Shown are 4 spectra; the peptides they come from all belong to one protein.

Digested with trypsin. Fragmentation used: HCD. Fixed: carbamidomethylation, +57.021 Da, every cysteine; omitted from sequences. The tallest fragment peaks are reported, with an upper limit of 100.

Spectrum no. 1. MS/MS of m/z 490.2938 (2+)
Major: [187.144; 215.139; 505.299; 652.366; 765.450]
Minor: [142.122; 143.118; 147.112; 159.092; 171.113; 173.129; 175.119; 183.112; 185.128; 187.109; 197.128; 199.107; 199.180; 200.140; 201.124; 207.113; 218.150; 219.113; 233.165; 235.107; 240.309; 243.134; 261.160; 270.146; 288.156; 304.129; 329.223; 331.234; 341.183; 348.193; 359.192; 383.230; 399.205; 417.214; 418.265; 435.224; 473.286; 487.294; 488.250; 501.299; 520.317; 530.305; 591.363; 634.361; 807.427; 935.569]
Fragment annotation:
mz,ion
147.112,y1
218.150,y2
331.234,y3
418.265,y4
505.299,y5
652.366,y6
765.450,y7
383.230,y7++
215.139,b2
200.140,y2-H2O
201.124,y2-NH3
634.361,y6-H2O
197.128,b2-H2O
187.144,a2
185.128,int LA
207.113,int FS-CO
233.165,int IF-CO
235.107,int FS
261.160,int IF
270.146,int SSL-H2O
288.156,int SSL
348.193,int IFS
359.192,int SSLA
435.224,int IFSS
Top hit: TIIFSSLAK
Probability: 99%

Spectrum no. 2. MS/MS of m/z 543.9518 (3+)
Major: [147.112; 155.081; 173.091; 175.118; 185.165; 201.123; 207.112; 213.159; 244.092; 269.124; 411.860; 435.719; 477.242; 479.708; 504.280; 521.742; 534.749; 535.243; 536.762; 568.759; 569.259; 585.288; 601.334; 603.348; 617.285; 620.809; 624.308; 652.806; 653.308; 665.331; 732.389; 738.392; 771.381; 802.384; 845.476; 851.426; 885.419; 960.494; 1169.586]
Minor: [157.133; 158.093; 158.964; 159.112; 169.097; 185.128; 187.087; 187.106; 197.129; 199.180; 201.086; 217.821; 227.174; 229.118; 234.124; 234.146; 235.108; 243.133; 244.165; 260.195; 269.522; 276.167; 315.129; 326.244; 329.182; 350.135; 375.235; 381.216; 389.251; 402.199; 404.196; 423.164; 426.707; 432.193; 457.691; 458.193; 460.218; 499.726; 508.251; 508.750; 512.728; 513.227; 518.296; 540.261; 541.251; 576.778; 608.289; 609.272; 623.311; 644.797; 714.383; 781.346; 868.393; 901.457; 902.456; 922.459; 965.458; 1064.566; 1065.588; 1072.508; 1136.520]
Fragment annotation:
mz,ion
175.118,y1
276.167,y2
389.251,y3
518.296,y4
665.331,y5
802.384,y6
965.458,y7
540.261,y8++
1136.520,y9
568.759,y9++
617.285,y10++
652.806,y11++
213.159,b2
326.244,b3
158.093,y1-NH3
601.334,y5-CH4SO
738.392,y6-CH4SO
901.457,y7-CH4SO
508.251,y8-CH4SO++
536.762,y9-CH4SO++
585.288,y10-CH4SO++
608.289,y10-H2O++
620.809,y11-CH4SO++
185.165,a2
269.124,int PGN
508.750,y8-CH4SO++ iso1
569.259,y9++ iso1
653.308,y11++ iso1
Top hit: VLIAPGNYHM(+15.99)EITR
Probability: 99%
Another precursor seems to contribute: YADLQNFSK, 2+, precursor 543.27. Ions: y1 147.112, y2 234.146, b2 235.108, b3 350.135, y3 381.216, y5 623.311, y7 851.426, y8 922.459

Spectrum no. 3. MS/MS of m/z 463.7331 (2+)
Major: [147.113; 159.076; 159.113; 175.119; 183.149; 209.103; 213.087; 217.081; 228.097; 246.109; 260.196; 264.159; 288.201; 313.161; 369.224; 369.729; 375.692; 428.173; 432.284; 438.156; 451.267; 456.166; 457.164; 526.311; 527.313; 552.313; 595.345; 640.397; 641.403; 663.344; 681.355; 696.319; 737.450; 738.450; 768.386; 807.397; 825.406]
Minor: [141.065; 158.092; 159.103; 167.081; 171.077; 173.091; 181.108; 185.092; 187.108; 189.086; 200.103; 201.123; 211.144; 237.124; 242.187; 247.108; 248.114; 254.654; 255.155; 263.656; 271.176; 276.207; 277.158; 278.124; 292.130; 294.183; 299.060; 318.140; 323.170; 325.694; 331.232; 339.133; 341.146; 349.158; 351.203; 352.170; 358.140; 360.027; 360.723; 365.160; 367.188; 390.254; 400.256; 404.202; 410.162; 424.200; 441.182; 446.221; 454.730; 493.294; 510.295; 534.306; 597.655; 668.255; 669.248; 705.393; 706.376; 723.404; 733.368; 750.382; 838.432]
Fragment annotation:
mz,ion
175.119,y1
288.201,y2
451.267,y3
552.313,y4
681.355,y5
768.386,y6
825.406,y7
159.076,b2
246.109,b3
158.092,y1-NH3
271.176,y2-NH3
534.306,y4-H2O
663.344,y5-H2O
750.382,y6-H2O
375.692,y6-H2O++
807.397,y7-H2O
404.202,y7-H2O++
141.065,b2-H2O
228.097,b3-H2O
454.730,p-H2O++
189.086,int SE-CO
217.081,int SE
Top hit: TGSETYLR
Probability: 99%

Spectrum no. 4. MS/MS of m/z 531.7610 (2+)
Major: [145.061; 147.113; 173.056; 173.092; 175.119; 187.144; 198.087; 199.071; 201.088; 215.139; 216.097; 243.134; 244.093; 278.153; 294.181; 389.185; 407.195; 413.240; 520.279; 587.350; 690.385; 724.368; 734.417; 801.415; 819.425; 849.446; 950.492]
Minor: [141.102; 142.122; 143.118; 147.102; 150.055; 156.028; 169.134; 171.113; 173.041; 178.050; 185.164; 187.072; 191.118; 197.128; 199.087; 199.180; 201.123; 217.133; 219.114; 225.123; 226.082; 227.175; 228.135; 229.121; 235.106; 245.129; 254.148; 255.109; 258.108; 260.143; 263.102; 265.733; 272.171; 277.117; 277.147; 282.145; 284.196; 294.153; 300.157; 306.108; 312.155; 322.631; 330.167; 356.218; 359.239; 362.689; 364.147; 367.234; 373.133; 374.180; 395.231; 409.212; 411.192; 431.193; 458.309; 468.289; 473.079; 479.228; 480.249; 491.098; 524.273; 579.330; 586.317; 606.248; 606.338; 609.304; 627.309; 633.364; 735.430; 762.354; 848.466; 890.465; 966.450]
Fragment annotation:
mz,ion
147.113,y1
278.153,y2
407.195,y3
520.279,y4
633.364,y5
690.385,y6
819.425,y7
890.465,y8
173.056,b2
244.093,b3
373.133,b4
260.143,y2-H2O
389.185,y3-H2O
801.415,y7-H2O
226.082,b3-H2O
145.061,a2
216.097,a3
143.118,int GL-CO
171.113,int GL
173.092,int AE-CO
187.072,int EG
199.180,int LL-CO
201.088,int AE
225.123,int LE-H2O
227.175,int LL
243.134,int LE
258.108,int GAE
282.145,int EGL-H2O
284.196,int GLL
300.157,int EGL
356.218,int LLE
413.240,int EGLL
Top hit: DGAEGLLEMK
Probability: 99%
Another precursor seems to contribute: LTDFEVLAR, 2+, precursor 532.29. Ions: y1 175.119, b2 215.139, b3 330.167, y3 359.239, y4 458.309, y5 587.350, y6 734.417, y7 849.446, y8 950.492

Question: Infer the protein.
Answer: Protein-glutamate methylesterase/protein-glutamine glutaminase (cheB, P62635, Bdellovibrio bacteriovorus).

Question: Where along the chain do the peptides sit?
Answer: TIIFSSLAK (80-88), TGSETYLR (89-96), VLIAPGNYHMEITR (232-245), DGAEGLLEMK (293-302).

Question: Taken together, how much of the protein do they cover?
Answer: Coverage 12% (41/354 residues).